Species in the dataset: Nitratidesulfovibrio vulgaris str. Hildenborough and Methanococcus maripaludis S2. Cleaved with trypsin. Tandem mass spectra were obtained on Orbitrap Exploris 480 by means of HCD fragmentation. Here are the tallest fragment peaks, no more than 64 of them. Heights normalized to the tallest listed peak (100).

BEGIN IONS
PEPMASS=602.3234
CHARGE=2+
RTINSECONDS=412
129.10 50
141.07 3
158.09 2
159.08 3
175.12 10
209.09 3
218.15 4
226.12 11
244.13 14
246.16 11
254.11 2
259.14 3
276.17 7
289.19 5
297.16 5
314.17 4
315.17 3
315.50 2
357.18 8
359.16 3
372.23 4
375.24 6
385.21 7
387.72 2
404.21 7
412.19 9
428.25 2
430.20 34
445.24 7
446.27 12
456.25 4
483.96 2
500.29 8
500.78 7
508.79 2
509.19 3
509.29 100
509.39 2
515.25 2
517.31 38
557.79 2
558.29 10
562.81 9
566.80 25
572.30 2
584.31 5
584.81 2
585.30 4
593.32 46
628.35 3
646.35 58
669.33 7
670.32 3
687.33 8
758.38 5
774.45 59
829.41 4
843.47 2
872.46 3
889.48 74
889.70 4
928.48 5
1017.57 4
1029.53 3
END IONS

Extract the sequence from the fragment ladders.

The precursor m/z of 602.3234 at charge 2+ translates to a neutral mass of 1202.632 Da.

Reading the y ions from the C-terminus, with water plus a proton (19.018) as the start:
y1 175.12: +156.10 = R
y2 276.17: +101.05 = T
y3 375.24: +99.07 = V
y4 446.27: +71.03 = A
y5 517.31: +71.04 = A
y6 646.35: +129.04 = E
y7 774.45: +128.10 = K
y8 889.48: +115.03 = D
y9 1017.57: +128.09 = K
From the end of the y ladder to the whole peptide (MH+): 186.07 = a gap (could be W, or A + D, or E + G, in either order)

Reading the b ions from the N-terminus, with a proton (1.007) as the start:
b? 315.17: +314.16 = a gap (could be K + W, in either order)
b? 430.20: +115.03 = D
b? 558.29: +128.09 = K
b? 687.33: +129.04 = E
b? 758.38: +71.05 = A
b? 829.41: +71.03 = A
b? 928.48: +99.07 = V
b? 1029.53: +101.05 = T
Difference between MH+ less water and the last b ion: 156.10 = R

These steps get as far as <186.07>KDKEAAVTR, leaving the gaps open.

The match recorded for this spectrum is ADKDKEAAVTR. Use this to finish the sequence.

186.07: AD, 186.064 by calculation
Peptide mass: 1202.626 Da (calculated).

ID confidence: firm
Explained peaks:
175.12 y1
276.17 y2
375.24 y3
446.27 y4
517.31 y5
646.35 y6
774.45 y7
387.72 y7++
889.48 y8
445.24 y8++
1017.57 y9
509.29 y9++
566.80 y10++
315.17 b3
430.20 b4
558.29 b5
687.33 b6
758.38 b7
829.41 b8
928.48 b9
1029.53 b10
158.09 y1-NH3
259.14 y2-NH3
500.29 y5-NH3
628.35 y6-H2O
500.78 y9-NH3++
557.79 y10-H2O++
297.16 b3-H2O
412.19 b4-H2O
669.33 b6-H2O
159.08 a2
593.32 p-H2O++
244.13 DK internal
359.16 DKD internal
372.23 KDK internal